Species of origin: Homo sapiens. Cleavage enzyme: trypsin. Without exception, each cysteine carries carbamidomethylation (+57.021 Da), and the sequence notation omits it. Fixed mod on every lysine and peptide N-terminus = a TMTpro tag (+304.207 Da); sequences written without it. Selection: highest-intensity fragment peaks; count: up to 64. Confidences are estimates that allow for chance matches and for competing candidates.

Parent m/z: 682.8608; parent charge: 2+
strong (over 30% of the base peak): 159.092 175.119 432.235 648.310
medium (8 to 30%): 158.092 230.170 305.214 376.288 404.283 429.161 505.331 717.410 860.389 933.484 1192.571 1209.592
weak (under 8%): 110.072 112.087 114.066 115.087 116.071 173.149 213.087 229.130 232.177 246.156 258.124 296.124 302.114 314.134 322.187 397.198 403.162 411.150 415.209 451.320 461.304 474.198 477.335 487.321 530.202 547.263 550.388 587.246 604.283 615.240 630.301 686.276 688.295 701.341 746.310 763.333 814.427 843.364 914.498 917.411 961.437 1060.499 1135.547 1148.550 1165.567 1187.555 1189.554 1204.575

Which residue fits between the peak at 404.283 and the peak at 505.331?
Delta = 101.048; match: threonine (T) (residue mass 101.048).

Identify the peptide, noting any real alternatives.
VTPDTDWAR (confidence 0.99)

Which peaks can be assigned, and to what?
112.087 (R-NH3 immonium) | 158.092 (y1-NH3+) | 159.092 (W immonium) | 175.119 (y1+) | 213.087 (internal PD) | 229.130 (y2-NH3+) | 246.156 (y2+) | 258.124 (internal WA) | 296.124 (internal TPD-H2O) | 302.114 (internal DW) | 305.214 (cleaved tag) | 314.134 (internal TPD) | 376.288 (a1+) | 403.162 (internal TDW) | 404.283 (b1+) | 415.209 (y3-NH3+) | 429.161 (internal PDTD) | 432.235 (y3+) | 474.198 (internal TDWA) | 477.335 (a2+) | 487.321 (b2-H2O+) | 505.331 (b2+) | 547.263 (y4+) | 615.240 (internal PDTDW) | 630.301 (y5-H2O+) | 648.310 (y5+) | 686.276 (internal PDTDWA) | 717.410 (b4+) | 746.310 (y6-NH3+) | 763.333 (y6+) | 843.364 (y7-NH3+) | 860.389 (y7+) | 933.484 (b6+) | 961.437 (y8+)